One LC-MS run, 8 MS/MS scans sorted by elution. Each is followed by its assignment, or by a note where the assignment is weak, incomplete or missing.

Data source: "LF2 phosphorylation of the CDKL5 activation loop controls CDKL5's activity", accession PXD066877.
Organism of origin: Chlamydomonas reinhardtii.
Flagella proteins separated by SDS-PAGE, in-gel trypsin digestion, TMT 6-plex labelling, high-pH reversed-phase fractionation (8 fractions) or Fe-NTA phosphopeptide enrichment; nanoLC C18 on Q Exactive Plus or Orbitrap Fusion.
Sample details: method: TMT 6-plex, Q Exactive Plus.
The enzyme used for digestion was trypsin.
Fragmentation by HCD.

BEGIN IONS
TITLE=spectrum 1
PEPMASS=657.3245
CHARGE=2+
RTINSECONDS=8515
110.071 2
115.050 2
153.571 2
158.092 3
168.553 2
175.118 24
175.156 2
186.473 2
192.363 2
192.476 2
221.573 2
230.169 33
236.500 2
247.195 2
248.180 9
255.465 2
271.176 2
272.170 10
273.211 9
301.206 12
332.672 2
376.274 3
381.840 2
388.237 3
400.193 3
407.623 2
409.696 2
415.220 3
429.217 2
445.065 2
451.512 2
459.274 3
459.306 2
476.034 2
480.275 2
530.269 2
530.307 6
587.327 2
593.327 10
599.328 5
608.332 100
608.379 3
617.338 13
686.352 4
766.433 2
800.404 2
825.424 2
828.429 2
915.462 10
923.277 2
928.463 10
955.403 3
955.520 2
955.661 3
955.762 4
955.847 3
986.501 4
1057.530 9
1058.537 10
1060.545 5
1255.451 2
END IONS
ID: (+229.16)-ASAAGS(+79.97)GSGALR (uncertain); (+229.16)-ASAAGSGS(+79.97)GALR (uncertain)
Too few site-determining ions to place the modification firmly.
Fragment assignments (top candidate):
y1-NH3	158.092
y1	175.118
intact tag	230.169
y2-NH3	271.176
a1	273.211
b1	301.206
b2	388.237
b3	459.274
b4	530.307
b5	587.327
p-H3PO4++	608.332
y8-H3PO4	686.352
b8-H3PO4	800.404
y10-H3PO4	828.429
y11-H3PO4	915.462
b10-H3PO4	928.463
b9	955.403

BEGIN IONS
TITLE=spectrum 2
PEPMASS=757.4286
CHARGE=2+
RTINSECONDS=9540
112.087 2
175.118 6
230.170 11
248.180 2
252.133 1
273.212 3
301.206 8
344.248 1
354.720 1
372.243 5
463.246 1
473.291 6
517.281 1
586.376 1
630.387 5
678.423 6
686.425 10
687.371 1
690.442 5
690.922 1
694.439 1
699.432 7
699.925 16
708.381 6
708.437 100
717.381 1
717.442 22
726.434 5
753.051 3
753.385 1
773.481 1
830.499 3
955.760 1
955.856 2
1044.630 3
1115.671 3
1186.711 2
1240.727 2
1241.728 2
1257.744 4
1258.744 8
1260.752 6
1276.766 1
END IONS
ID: (+229.16)-AATLGT(+79.97)ASK(+229.16)R (probable); (+229.16)-AATLGTAS(+79.97)K(+229.16)R (outside chance)
Too few site-determining ions to place the modification firmly.
Molecular formula: C56[13C]8H115N16[15N]2O21P
Precursor error: -0.3 ppm
Bonds covered: 6 of 9
Fragment assignments (top candidate):
immonium R-NH3	112.087
y1	175.118
intact tag	230.170
a1	273.212
b1	301.206
a2	344.248
b2	372.243
b3	473.291
b4	586.376
y4	690.442
p-H3PO4++	708.437
b6-H3PO4	726.434
y5-H3PO4	773.481
y6-H3PO4	830.499
y8-H3PO4	1044.630
y9-H3PO4	1115.671

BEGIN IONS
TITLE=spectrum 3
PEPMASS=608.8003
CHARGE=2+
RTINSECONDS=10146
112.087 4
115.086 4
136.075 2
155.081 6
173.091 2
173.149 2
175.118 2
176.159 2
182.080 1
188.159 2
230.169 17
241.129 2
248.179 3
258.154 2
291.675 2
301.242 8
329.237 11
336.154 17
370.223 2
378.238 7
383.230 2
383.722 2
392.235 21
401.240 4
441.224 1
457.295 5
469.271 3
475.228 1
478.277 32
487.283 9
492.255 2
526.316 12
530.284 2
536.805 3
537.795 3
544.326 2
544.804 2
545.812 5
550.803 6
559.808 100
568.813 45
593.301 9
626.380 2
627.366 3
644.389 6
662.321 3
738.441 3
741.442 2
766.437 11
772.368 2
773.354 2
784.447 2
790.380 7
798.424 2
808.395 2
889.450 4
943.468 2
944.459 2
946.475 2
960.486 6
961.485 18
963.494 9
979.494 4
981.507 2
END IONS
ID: (+229.16)-VQS(+79.97)TRPGY (probable); (+229.16)-VQST(+79.97)RPGY (outside chance)
Too few site-determining ions to place the modification firmly.
Molecular formula: C47[13C]4H83N13[15N]O18P
Precursor error: +0.7 ppm
Bonds covered: 6 of 7
Fragment assignments (top candidate):
immonium R-NH3	112.087
immonium Y	136.075
internal PG	155.081
y1	182.080
intact tag	230.169
internal TR	258.154
a1	301.242
b1	329.237
y3	336.154
b5-H3PO4++	392.235
b5++	441.224
b2	457.295
b7-H3PO4++	469.271
y4-NH3	475.228
y4	492.255
b3-H3PO4	526.316
p-H3PO4++	559.808
y5	593.301
b4-H3PO4	627.366
y6-H3PO4	662.321
y7-H3PO4	790.380
b6-H2O	960.486

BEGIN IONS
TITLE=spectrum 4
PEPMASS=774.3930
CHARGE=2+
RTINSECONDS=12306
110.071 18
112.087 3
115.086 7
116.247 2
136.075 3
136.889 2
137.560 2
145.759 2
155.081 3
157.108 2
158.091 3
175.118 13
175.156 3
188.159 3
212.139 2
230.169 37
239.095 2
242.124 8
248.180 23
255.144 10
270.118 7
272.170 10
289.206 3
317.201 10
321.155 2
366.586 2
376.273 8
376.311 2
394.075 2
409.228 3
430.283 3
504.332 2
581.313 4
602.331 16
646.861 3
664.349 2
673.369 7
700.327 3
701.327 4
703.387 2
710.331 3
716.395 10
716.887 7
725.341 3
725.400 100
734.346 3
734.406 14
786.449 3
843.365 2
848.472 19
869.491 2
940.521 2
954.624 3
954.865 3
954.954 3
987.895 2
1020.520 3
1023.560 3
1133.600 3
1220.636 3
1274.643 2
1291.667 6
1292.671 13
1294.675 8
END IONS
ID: (+229.16)-SLGDALT(+79.97)ATHPR (secure)
Molecular formula: C60[13C]4H108N18[15N]O23P
Precursor error: +0.4 ppm
Bonds covered: 9 of 11
Fragment assignments:
immonium H	110.071
immonium R-NH3	112.087
y1-H2O	157.108
y1-NH3	158.091
y1	175.118
intact tag	230.169
y2-NH3	255.144
y2	272.170
a1	289.206
b1	317.201
y3	409.228
b2	430.283
y5	581.313
b4	602.331
y6-H3PO4	664.349
b5	673.369
p-H3PO4++	725.400
b6	786.449
y8-H3PO4	848.472
b7-H3PO4	869.491
b8-H3PO4	940.521
y10-H3PO4	1020.520
y11-H3PO4	1133.600

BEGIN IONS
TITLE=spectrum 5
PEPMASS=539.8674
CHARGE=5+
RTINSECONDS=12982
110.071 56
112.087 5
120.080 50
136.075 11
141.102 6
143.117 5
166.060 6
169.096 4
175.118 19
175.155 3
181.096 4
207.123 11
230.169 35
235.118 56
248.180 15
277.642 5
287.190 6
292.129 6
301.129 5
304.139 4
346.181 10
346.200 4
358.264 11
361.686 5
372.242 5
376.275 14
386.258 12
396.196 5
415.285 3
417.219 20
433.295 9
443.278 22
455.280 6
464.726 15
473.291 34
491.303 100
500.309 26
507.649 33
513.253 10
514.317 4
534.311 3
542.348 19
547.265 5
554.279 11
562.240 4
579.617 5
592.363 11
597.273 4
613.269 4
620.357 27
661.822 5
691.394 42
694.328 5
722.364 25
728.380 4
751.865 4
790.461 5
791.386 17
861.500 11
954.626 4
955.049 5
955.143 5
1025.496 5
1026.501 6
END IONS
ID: (+229.16)-GVSFAVAPHYQSVPHS(+79.97)PAHAGGGR (secure)
Molecular formula: C114[13C]4H177N35[15N]O35P
Precursor error: -0.5 ppm
Bonds covered: 13 of 23
Fragment assignments:
immonium H	110.071
immonium R-NH3	112.087
immonium F	120.080
immonium Y	136.075
internal AP-CO	141.102
internal AP	169.096
y1	175.118
internal PH-CO	207.123
intact tag	230.169
internal PH	235.118
y6++	277.642
b1	287.190
internal YQ	292.129
internal HY	301.129
y4	346.181
a2	358.264
y8++	361.686
b2	386.258
y9-H3PO4++	396.196
y5	417.219
b3-H2O	455.280
y10-H3PO4++	464.726
b3	473.291
y11-H3PO4++	513.253
y6	554.279
y11++	562.240
a4	592.363
internal PHYQS	613.269
b4	620.357
b5	691.394
y8	722.364
b12-H2O++	728.380
y15-H3PO4++	751.865
b6	790.461
y9-H3PO4	791.386
b7	861.500
y11-H3PO4	1025.496
y11-H3PO4 M+1	1026.501

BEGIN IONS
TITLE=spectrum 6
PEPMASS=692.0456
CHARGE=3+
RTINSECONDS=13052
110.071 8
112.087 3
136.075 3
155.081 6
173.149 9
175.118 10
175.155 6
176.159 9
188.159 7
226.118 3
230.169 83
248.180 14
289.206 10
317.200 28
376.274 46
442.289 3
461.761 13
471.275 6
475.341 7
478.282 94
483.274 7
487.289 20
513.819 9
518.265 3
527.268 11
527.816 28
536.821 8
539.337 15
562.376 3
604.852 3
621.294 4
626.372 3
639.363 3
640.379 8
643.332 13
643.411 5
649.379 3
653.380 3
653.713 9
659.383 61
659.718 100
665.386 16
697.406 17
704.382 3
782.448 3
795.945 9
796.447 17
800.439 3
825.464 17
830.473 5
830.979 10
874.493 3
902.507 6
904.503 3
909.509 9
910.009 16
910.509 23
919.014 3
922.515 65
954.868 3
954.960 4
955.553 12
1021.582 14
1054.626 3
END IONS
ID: (+229.16)-SPS(+79.97)K(+229.16)DVPGAGTYK(+229.16) (secure)
Molecular formula: C81[13C]12H152N18[15N]3O29P
Precursor error: +1.6 ppm
Bonds covered: 8 of 12
Fragment assignments:
immonium Y	136.075
internal PG	155.081
internal PGA	226.118
intact tag	230.169
a1	289.206
b1	317.200
y1	376.274
y7++	461.761
b5-H3PO4++	478.282
b3-H3PO4	483.274
b5-H2O++	518.265
b5++	527.268
b6-H3PO4++	527.816
y2	539.337
b8-H3PO4++	604.852
y3	640.379
p-H3PO4+++	659.383
p-H3PO4+++ M+1	659.718
y4	697.406
y6	825.464
y12-H3PO4++	830.473
y12-H3PO4++ M+1	830.979
y7-H2O	904.503
y7	922.515
b5-H3PO4	955.553
y8	1021.582
b6-H3PO4	1054.626

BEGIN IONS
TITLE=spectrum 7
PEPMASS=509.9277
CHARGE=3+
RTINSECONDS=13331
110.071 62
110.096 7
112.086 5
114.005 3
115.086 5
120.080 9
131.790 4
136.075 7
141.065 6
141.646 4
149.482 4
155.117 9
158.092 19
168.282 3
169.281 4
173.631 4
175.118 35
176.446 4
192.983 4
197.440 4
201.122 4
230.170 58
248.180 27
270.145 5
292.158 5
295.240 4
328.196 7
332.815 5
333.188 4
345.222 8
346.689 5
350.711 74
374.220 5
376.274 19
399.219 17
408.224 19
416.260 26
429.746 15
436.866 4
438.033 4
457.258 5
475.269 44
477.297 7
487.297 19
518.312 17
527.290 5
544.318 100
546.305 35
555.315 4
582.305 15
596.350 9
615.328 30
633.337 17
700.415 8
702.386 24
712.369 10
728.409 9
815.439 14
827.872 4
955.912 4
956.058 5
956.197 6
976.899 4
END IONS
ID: (+229.16)-GSTAS(+79.97)LSAGAAGLR (favoured); (+229.16)-GSTASLS(+79.97)AGAAGLR (outside chance)
Too few site-determining ions to place the modification firmly.
Fragment assignments (top candidate):
immonium R-NH3	112.086
y1-NH3	158.092
y1	175.118
internal LS	201.122
intact tag	230.170
y3-NH3	328.196
y3	345.222
b2	374.220
y4	416.260
b3-H2O	457.258
b3	475.269
y5	487.297
a4	518.312
y6-NH3	527.290
y6	544.318
b4	546.305
b5-H3PO4	615.328
y8	702.386
b6-H3PO4	728.409
b7-H3PO4	815.439

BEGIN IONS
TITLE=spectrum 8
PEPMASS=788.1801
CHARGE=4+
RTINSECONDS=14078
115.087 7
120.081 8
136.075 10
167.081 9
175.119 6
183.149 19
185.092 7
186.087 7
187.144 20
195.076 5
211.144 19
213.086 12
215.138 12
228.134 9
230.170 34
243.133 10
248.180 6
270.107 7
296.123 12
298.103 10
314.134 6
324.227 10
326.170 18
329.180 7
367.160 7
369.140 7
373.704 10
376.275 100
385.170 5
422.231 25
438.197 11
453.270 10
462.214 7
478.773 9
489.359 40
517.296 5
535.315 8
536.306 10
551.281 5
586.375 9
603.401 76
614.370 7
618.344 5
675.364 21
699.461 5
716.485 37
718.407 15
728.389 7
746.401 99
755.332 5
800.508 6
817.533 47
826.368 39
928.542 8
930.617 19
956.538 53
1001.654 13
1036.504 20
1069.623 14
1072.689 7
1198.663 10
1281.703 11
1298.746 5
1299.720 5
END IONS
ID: (+229.16)-TWTGAPLLETINAS(+79.97)PSEAALTLNIK(+229.16) (favoured); (+229.16)-TWTGAPLLETINASPS(+79.97)EAALTLNIK(+229.16) (outside chance)
Too few site-determining ions to place the modification firmly.
Fragment assignments (top candidate):
internal PS-H2O	167.081
internal PL-CO	183.149
internal PS	185.092
internal NA	186.087
internal TI-CO	187.144
internal PL	211.144
internal TI	215.138
internal IN	228.134
intact tag	230.170
internal LE	243.133
internal PSE-H2O	296.123
internal PSE	314.134
internal PLL	324.227
internal TIN	329.180
y1	376.275
internal PSEA	385.170
internal PLLE	453.270
y2	489.359
b2	517.296
y3-NH3	586.375
y3	603.401
b3	618.344
b4	675.364
y4-NH3	699.461
y4	716.485
a5	718.407
b5-H2O	728.389
b5	746.401
y5-NH3	800.508
y5	817.533
a7	928.542
y6	930.617
b7	956.538
y7	1001.654
b8	1069.623
y8	1072.689
b9	1198.663
b10-H2O	1281.703
b10	1299.720